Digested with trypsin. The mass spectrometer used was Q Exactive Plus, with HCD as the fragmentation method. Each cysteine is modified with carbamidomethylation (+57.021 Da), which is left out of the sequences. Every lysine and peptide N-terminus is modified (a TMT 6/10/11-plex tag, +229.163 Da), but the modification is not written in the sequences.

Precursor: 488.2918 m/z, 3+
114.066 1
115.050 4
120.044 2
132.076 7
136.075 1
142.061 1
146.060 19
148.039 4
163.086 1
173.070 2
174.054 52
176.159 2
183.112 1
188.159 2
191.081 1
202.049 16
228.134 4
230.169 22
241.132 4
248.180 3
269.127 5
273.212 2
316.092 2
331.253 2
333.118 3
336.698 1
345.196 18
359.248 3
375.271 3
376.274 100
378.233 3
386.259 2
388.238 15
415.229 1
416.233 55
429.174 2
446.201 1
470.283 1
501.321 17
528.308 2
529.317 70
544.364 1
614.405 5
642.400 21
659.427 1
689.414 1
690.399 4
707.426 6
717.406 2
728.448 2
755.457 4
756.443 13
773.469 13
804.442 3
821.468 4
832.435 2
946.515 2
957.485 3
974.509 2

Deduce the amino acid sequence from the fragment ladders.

The precursor's neutral mass is 1461.854 Da, given m/z 488.2918 and charge 3+.

Here is the y series, read from the C-terminus and starting from water plus a proton (19.018):
y1 376.274: +357.256 = K(+229.16)
y(n) 707.426: +331.152 = an unresolved gap
y(n) 821.468: +114.042 = N
What remains between the final y ion and the whole peptide (MH+)? 641.39 = an unresolved gap

Reading from the N-terminal end, the b series starts at a proton (1.007):
b1 345.196: +344.189 = D with the terminal +229.16
b2 416.233: +71.037 = A
b3 529.317: +113.084 = L/I
b4 642.400: +113.083 = L/I
b5 756.443: +114.043 = N
b(n) 974.509: +218.066 = a gap that fits A + M(+15.99), or M + S (order open)
Interval from the last b ion to the full peptide (MH+ less H2O): 470.34 = a gap that fits K(+229.16) + L/I (order open)

Across the two ladders, b 974.509 to the complement of y 376.274: 113.09 = L/I

Putting the steps together: DALLN<218.066>LK. This is not a full sequence. Read L as L or I.

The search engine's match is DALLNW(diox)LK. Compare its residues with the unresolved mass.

The gap of 218.066 is W(diox), calculated 218.069.
Calculated mass 1461.860 Da; observed 1461.854 Da.

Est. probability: 90%
What each peak is: 228.134 = int LN | 230.169 = cleaved tag | 333.118 = int NW(diox) | 345.196 = b1 | 359.248 = y1-NH3 | 376.274 = y1 | 388.238 = a2 | 416.233 = b2 | 446.201 = int LNW(diox) | 501.321 = a3 | 529.317 = b3 | 614.405 = a4 | 642.400 = b4 | 689.414 = y3-H2O | 690.399 = y3-NH3 | 707.426 = y3 | 728.448 = a5 | 756.443 = b5 | 804.442 = y4-NH3 | 821.468 = y4 | 946.515 = a6 | 957.485 = b6-NH3 | 974.509 = b6